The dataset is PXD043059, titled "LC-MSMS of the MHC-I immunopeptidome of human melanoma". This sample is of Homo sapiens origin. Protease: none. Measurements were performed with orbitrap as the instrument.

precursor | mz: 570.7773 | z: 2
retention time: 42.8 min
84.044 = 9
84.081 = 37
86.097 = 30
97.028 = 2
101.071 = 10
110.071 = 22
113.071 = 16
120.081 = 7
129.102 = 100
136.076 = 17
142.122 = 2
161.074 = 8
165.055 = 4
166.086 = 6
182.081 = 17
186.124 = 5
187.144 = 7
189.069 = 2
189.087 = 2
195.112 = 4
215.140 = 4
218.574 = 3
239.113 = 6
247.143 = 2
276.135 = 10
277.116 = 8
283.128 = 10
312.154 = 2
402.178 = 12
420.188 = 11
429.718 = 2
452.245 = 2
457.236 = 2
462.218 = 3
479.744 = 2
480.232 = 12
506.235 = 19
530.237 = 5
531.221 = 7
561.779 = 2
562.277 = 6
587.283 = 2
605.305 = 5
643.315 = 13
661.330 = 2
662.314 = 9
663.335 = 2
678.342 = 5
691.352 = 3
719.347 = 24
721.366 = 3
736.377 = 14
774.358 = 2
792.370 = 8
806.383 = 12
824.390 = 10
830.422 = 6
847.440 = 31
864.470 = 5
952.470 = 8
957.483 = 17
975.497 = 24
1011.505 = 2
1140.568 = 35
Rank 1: GMKYIQHTY
Confidence in the match: confident, 99%
Chemical formula: C52H77N13O14S; Mass error: -2.9 ppm; Matched intensity: 35%; Bond coverage: 6 of 8; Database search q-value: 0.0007; From protein: Rho GDP-dissociation inhibitor 1 (ARHGDIA, P52565); Protein positions: 125-133; Organism: Homo sapiens; Precursor neutral mass: 1139.540 Da; Stretches of unproven order: G1-M2, I5-Q6
Fragment ions:
ion	m/z
immonium Q-NH3	84.04
immonium K-NH3	84.08
immonium L/I	86.10
immonium Q	101.07
immonium H	110.07
immonium Y	136.08
a2	161.07
y1	182.08
b2	189.07
y2	283.13
y3-H2O	402.18
y3	420.19
b7^2	429.72
b4-H2O	462.22
y4-H2O	530.24
y4-NH3	531.22
y5-H2O	643.32
y5	661.33
b6	721.37
y6-H2O	806.38
y6	824.39